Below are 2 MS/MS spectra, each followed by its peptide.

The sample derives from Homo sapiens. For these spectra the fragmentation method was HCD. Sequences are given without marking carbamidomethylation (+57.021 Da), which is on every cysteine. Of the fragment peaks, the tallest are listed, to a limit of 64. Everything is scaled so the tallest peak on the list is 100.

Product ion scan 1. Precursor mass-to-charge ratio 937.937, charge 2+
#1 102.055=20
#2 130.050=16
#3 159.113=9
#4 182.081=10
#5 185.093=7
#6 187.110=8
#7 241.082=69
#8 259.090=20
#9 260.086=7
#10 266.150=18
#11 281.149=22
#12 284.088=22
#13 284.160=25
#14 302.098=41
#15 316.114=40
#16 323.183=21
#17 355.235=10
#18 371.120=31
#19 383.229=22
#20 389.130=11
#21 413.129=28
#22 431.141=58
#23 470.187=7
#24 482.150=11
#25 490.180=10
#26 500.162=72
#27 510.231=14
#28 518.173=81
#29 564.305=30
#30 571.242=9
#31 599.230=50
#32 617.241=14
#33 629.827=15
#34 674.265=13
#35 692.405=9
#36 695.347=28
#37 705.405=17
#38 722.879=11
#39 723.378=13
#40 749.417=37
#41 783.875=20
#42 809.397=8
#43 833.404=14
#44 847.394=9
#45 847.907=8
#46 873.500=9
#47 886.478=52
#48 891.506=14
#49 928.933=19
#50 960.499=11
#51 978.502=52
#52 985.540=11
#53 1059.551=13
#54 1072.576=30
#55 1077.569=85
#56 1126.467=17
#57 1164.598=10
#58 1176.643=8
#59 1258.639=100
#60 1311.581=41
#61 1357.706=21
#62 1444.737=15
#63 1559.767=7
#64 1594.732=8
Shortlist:
  [+42.0106]-SEGDSVGESVHGKPSVVY - 99%
Intensity explained: 74%
Peak annotations: 1258.639 [y12], 518.173 [b5], 500.162 [b5-H2O], 241.082 [b2-H2O], 431.141 [b4], 886.478 [y8], 599.230 [b6-H2O], 1311.581 [b13], 302.098 [EGD internal], 316.114 [b3], 749.417 [y7], 564.305 [y5], 1072.576 [y10], 413.129 [b4-H2O], 284.160 [PSV internal], 281.149 [y2], 284.088 [EGD-H2O internal], 383.229 [PSVV internal], 323.183 [HGK internal], 1357.706 [y13], 102.055 [a1], 259.090 [b2], 928.933 [precursor-H2O++], 266.150 [PSV-H2O internal], 1126.467 [b11], 130.050 [b1], 629.827 [y12++], 1444.737 [y14], 617.241 [b6], 723.378 [y14++ iso1], 674.265 [b7], 722.879 [y14++], 985.540 [y9], 389.130 [EGDS internal], 182.081 [y1], 490.180 [a5], 847.394 [b17++], 692.405 [y6], 1594.732 [b16], 1559.767 [y15], 260.086 [GDS internal], 185.093 [PS internal]

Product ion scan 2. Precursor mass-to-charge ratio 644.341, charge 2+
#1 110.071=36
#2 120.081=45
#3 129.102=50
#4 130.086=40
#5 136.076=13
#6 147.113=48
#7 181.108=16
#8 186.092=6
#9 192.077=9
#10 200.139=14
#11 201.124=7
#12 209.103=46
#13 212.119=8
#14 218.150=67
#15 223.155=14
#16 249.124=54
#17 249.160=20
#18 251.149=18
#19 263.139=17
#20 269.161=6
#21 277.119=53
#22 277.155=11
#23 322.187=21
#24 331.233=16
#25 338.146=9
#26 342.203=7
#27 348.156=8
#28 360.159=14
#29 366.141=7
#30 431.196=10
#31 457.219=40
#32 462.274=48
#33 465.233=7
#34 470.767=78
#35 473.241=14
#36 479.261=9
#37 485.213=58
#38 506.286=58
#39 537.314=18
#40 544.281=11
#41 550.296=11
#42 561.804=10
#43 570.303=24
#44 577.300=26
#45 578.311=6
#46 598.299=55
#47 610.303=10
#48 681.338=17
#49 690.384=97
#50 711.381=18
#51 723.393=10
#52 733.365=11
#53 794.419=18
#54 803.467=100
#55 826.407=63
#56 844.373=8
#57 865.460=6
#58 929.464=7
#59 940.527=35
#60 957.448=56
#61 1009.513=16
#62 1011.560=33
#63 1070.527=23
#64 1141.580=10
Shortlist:
  FEAHIIDMLAK - 99%
Intensity explained: 85%
Peak annotations: 803.467 [y7], 690.384 [y6], 470.767 [y8++], 218.150 [y2], 826.407 [b7], 485.213 [b4], 506.286 [y9++], 957.448 [b8], 598.299 [b5], 249.124 [a2], 277.119 [b2], 129.102 [y1-H2O], 147.113 [y1], 462.274 [y4], 209.103 [AH internal], 120.081 [imm F], 130.086 [y1-NH3], 457.219 [a4], 110.071 [imm H], 940.527 [y8], 1011.560 [y9], 577.300 [y5], 570.303 [a5], 1070.527 [b9], 322.187 [AHI internal], 711.381 [b6], 251.149 [HI internal], 331.233 [y3], 181.108 [AH-CO internal], 223.155 [HI-CO internal], 473.241 [IIDM internal], 360.159 [IDM internal], 200.139 [y2-H2O], 431.196 [DMLA internal], 561.804 [y10-H2O++], 479.261 [HIID internal], 338.146 [EAH internal], 348.156 [b3], 342.203 [IID internal], 201.124 [y2-NH3]